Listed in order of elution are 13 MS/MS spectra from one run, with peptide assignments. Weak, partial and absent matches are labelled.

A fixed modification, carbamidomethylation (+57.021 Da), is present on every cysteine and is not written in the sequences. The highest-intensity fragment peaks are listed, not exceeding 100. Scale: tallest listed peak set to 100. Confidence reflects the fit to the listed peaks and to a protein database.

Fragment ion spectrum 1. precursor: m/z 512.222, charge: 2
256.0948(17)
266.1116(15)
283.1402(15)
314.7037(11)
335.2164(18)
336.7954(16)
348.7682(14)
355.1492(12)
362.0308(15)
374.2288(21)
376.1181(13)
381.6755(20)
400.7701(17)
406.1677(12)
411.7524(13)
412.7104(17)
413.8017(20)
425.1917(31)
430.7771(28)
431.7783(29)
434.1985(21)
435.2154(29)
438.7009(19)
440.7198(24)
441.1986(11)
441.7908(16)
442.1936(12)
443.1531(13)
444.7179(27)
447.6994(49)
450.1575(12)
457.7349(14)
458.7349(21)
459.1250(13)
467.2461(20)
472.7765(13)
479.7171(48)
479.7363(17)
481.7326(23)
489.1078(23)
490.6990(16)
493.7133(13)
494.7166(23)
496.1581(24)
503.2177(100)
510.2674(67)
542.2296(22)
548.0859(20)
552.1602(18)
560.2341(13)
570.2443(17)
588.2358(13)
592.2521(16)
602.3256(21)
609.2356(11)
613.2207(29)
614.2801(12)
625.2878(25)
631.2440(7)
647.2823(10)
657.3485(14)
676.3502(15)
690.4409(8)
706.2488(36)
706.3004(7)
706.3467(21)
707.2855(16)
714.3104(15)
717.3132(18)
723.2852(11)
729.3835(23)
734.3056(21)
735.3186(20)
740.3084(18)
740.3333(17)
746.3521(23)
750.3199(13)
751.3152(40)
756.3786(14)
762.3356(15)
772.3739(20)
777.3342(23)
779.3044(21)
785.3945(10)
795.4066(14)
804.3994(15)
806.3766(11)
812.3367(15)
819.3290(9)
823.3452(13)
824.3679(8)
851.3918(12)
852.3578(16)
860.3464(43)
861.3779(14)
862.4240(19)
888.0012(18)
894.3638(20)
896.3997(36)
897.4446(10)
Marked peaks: -
Assignment: unidentified

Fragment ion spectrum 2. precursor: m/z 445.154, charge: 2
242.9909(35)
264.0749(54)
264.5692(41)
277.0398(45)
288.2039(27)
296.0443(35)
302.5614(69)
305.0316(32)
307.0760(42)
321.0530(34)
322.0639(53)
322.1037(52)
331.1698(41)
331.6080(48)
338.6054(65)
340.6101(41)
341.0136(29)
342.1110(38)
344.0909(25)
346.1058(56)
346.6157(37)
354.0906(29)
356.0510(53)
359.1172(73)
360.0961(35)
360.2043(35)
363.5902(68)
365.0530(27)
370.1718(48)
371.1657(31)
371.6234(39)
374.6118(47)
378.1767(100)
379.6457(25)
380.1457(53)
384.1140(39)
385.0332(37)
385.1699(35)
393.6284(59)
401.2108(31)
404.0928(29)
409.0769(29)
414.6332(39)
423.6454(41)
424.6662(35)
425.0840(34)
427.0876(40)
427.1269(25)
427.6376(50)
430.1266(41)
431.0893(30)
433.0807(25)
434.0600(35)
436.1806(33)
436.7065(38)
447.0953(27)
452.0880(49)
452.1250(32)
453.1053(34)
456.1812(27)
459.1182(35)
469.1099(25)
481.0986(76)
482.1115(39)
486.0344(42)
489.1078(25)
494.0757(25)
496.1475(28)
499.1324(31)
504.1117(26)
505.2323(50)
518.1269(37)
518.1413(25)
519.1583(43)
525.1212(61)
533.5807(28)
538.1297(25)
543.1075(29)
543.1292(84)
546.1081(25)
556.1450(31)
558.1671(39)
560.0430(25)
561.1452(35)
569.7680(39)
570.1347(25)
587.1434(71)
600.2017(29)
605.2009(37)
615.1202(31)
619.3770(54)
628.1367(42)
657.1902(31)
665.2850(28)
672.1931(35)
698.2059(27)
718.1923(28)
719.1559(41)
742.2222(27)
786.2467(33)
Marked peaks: -
Assignment: no peptide assigned

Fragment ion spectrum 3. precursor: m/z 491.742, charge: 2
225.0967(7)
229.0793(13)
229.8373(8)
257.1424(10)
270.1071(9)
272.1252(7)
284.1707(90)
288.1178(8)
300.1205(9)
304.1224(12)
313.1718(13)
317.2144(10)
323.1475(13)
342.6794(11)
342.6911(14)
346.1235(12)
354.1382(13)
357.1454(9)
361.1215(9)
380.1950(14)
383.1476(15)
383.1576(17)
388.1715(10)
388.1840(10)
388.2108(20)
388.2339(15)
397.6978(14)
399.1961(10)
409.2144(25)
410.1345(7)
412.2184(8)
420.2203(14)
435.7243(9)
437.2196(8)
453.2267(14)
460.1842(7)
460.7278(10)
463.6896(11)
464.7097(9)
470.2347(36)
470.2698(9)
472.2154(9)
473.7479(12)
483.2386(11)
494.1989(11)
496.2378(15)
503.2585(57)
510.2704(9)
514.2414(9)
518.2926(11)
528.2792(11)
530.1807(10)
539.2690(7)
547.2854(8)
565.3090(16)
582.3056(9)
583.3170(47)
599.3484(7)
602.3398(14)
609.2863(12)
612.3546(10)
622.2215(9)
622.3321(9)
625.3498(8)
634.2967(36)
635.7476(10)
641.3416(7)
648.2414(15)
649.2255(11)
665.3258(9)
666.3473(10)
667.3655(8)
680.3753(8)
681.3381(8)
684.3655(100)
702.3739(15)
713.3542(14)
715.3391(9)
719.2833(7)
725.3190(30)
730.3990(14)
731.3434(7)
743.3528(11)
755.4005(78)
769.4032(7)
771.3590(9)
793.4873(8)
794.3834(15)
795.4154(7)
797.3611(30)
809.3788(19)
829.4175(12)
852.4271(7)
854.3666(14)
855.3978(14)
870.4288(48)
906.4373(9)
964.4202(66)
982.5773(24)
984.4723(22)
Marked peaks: -
Assignment: not identified

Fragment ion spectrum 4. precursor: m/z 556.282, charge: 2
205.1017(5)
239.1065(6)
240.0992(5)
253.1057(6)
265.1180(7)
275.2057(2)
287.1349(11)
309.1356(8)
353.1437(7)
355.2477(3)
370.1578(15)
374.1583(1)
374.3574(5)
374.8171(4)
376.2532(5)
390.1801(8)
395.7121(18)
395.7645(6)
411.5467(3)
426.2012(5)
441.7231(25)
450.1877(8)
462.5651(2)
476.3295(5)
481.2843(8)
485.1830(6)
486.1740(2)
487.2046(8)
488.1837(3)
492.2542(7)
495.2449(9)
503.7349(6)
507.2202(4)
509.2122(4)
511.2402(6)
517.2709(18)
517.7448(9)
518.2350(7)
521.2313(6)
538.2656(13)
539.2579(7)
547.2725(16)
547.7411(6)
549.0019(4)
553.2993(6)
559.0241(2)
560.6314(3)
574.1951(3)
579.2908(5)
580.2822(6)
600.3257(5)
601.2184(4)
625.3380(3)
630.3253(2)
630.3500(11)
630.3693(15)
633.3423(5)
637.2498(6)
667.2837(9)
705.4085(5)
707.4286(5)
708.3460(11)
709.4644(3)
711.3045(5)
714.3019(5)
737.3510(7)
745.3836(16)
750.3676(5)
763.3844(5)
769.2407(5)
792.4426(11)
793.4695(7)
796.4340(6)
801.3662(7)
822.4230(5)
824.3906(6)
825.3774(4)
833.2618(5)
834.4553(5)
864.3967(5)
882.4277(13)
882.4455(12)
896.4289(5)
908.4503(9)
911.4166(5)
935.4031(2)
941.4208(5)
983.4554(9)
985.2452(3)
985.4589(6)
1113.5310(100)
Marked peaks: -
Assignment: no peptide assigned

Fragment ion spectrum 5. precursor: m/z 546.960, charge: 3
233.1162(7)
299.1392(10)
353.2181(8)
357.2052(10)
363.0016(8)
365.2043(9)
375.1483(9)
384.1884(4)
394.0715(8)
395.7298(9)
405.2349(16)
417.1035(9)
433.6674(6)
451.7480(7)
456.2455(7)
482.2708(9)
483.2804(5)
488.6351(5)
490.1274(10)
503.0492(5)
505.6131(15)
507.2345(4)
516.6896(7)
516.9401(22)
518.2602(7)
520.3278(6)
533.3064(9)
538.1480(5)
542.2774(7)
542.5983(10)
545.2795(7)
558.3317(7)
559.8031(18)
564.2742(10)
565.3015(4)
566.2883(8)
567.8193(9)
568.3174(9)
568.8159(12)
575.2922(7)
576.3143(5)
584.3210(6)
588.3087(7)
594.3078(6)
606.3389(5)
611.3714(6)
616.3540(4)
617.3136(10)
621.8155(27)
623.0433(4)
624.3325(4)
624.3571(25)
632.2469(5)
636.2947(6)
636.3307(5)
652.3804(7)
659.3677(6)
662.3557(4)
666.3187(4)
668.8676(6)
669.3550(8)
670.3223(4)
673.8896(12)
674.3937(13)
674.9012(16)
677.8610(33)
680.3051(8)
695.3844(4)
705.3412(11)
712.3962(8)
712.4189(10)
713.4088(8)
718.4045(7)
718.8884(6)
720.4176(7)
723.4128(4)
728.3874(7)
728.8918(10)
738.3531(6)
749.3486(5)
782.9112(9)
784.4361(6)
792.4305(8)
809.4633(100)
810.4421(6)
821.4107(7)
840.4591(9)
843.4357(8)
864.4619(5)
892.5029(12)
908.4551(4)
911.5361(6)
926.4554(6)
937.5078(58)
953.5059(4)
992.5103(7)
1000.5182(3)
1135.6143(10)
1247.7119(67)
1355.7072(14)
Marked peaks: -
Assignment: no peptide assigned

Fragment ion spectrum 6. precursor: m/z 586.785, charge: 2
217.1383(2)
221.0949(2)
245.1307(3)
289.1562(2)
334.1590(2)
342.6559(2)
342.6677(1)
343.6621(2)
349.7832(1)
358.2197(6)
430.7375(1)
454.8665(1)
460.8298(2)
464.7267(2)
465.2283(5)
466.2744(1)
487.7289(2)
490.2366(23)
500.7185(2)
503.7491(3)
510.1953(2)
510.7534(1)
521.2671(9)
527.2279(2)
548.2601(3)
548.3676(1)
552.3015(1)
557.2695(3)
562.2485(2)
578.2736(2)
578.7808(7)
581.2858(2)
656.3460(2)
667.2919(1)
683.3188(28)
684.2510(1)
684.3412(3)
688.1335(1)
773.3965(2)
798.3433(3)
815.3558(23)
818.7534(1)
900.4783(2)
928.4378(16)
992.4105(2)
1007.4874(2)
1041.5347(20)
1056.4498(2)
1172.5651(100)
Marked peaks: 490.2366 y(4) | 465.2283 b(4) | 578.2736 precursor-NH3(2+) | 1172.5651 precursor
Assignment: NRGHAFMPDK (long shot)

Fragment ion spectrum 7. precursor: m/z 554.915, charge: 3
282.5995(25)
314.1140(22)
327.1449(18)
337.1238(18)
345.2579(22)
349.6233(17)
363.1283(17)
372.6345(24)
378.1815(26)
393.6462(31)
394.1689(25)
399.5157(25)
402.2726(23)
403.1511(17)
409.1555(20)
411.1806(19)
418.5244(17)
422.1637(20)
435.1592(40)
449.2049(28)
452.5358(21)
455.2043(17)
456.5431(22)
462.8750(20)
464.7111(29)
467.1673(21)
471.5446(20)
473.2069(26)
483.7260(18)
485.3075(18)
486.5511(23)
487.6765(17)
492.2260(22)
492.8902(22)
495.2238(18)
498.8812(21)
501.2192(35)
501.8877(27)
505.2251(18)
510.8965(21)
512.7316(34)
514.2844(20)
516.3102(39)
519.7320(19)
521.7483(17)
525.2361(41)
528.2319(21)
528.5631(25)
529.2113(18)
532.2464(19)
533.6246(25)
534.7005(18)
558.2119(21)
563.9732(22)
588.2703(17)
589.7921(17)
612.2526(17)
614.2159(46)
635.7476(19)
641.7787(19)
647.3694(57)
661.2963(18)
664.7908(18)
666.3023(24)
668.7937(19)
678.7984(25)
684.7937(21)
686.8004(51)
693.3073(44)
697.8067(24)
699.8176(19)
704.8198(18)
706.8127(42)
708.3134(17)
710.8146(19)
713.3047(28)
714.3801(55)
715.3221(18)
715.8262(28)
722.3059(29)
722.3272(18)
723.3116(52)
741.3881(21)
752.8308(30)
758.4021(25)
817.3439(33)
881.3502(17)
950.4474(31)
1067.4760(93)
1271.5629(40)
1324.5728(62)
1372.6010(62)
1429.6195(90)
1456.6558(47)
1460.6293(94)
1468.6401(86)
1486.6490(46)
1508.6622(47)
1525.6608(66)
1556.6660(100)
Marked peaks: -
Assignment: unidentified

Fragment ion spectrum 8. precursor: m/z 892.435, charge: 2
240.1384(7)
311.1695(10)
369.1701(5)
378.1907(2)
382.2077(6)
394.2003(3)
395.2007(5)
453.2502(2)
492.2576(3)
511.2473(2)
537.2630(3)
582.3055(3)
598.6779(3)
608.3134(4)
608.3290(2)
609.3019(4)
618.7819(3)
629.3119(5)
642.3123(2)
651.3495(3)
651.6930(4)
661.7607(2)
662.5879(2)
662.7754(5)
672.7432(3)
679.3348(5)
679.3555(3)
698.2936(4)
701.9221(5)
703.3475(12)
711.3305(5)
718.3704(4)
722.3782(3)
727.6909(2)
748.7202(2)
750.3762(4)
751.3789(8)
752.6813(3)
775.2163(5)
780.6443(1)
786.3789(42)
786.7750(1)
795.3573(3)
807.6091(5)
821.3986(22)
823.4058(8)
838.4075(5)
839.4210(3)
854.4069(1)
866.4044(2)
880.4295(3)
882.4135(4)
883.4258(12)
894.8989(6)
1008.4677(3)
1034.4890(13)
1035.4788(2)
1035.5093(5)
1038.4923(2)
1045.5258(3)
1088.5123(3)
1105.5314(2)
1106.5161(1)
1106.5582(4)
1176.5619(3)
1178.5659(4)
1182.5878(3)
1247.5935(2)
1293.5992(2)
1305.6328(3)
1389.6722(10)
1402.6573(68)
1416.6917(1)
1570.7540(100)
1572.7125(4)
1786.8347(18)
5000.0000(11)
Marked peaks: -
Assignment: unknown

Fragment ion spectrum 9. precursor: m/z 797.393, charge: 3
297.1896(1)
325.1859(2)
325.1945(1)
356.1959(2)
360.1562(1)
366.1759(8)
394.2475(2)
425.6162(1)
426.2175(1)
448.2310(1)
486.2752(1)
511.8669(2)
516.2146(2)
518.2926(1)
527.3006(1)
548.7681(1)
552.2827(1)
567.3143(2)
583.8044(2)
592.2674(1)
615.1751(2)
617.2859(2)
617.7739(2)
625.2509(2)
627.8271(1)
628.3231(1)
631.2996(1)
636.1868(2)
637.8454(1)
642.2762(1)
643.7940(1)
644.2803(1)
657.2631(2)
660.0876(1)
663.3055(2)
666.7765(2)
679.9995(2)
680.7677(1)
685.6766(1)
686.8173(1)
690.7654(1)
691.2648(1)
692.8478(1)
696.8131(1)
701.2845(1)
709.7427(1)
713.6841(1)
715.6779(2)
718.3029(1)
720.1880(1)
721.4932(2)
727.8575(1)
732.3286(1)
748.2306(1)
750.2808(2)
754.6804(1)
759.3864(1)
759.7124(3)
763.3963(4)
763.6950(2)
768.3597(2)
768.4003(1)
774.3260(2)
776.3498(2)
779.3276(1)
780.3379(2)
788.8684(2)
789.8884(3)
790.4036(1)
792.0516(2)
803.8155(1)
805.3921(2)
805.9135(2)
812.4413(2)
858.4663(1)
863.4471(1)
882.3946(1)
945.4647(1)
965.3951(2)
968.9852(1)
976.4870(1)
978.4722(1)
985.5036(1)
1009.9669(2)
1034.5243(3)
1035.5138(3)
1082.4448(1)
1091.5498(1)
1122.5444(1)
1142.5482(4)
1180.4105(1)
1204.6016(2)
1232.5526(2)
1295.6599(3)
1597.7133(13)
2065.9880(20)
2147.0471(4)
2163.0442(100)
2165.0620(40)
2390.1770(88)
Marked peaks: -
Assignment: no reliable match

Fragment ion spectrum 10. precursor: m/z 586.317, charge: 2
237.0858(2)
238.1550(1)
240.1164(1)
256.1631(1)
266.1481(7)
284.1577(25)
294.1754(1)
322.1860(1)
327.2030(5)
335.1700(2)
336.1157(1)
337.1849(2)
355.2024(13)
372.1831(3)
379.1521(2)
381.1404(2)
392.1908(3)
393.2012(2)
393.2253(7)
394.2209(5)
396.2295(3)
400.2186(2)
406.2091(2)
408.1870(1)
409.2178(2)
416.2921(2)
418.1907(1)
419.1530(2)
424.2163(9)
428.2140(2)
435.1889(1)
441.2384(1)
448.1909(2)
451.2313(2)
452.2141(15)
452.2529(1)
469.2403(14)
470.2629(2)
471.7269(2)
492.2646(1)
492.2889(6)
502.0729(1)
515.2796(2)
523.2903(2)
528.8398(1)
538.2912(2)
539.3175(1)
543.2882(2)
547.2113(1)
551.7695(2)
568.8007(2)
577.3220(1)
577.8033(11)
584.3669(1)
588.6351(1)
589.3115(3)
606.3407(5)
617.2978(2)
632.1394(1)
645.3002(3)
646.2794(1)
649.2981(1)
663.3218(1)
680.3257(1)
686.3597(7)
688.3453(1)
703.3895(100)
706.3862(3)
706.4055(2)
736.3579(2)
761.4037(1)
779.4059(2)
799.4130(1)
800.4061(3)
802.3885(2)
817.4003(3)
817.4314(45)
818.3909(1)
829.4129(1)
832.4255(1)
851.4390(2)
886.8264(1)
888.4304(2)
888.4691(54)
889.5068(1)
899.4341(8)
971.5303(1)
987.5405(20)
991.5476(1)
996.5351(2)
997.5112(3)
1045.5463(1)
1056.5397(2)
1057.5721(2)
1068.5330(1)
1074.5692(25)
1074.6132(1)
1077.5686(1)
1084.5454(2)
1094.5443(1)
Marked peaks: -
Assignment: unassigned

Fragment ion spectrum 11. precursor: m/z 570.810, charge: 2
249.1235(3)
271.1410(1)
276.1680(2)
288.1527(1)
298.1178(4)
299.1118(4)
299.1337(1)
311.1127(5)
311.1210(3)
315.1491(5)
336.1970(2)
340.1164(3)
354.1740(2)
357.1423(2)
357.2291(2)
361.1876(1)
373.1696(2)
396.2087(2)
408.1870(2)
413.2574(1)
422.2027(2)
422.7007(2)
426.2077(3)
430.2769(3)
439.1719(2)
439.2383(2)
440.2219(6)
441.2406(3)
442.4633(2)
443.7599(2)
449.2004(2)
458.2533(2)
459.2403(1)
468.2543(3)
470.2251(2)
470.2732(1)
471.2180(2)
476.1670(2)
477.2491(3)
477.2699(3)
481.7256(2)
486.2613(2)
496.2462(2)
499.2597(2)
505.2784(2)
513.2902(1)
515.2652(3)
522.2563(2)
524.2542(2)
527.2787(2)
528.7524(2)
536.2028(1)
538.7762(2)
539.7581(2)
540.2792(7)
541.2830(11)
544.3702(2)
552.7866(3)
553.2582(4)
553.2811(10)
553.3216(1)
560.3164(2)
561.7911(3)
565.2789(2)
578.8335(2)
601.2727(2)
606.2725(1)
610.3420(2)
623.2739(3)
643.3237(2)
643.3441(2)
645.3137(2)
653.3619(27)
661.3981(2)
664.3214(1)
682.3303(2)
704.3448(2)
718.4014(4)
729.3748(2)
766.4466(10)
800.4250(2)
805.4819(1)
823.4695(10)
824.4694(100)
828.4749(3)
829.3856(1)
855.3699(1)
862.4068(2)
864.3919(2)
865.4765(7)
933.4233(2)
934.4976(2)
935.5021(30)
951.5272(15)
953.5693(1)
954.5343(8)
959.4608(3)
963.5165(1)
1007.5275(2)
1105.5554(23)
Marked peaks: -
Assignment: unassigned
Seems to contain ions of: WQGLLTYTR/2 at m/z 569.30, with 276.1680 y(2) | 540.2792 y(4) | 653.3619 y(5) | 766.4466 y(6) | 823.4695 y(7) | 951.5272 y(8)

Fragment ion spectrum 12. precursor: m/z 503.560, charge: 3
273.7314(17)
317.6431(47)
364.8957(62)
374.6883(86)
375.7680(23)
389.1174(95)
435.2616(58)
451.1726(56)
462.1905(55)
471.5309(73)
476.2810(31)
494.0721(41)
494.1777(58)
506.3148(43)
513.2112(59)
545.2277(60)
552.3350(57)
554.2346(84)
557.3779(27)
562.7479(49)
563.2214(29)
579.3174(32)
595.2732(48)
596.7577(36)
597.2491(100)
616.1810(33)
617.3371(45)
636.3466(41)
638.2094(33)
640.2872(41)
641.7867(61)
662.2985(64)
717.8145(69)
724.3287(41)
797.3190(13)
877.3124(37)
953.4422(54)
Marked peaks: -
Assignment: none found

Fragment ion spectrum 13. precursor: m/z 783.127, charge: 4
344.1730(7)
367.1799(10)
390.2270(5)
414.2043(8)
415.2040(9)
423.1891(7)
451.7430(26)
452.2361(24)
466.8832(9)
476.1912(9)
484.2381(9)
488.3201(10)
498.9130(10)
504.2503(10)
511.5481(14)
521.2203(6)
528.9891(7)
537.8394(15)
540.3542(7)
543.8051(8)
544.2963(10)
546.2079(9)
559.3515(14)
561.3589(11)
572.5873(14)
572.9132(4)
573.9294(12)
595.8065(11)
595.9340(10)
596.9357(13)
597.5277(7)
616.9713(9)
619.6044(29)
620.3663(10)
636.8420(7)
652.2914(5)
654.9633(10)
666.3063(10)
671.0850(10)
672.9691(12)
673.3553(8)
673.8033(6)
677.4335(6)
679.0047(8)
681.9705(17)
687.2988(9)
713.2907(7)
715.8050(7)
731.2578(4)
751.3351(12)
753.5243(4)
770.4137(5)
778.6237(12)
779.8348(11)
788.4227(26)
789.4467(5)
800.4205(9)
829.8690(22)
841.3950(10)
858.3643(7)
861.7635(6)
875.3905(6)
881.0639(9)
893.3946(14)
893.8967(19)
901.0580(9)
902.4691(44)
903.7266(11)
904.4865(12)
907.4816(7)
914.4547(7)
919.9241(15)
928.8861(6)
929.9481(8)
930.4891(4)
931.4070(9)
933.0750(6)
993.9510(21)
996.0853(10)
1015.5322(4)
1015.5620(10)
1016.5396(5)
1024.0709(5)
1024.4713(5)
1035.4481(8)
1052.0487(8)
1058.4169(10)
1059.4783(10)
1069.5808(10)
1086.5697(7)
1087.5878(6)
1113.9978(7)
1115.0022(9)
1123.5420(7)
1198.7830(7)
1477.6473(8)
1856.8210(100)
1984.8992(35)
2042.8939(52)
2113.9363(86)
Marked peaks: -
Assignment: unidentified
Seems to contain ions of: YEDHDAYGAHTLGQVGAAWALNDNATVLR/4 at m/z 782.87, with 488.3201 y(4) | 731.2578 b(6) | 788.4227 y(7) | 902.4691 y(8) | 1856.8210 b(18) | 2042.8939 b(19) | 2113.9363 b(20)

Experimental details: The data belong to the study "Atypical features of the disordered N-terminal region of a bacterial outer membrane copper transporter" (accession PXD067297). The biological material was derived from Caulobacter vibrioides NA1000. Conditions of this sample: strain: NA1000; medium: PYE. enzyme=trypsin. Instrument for these spectra: timsTOF Pro.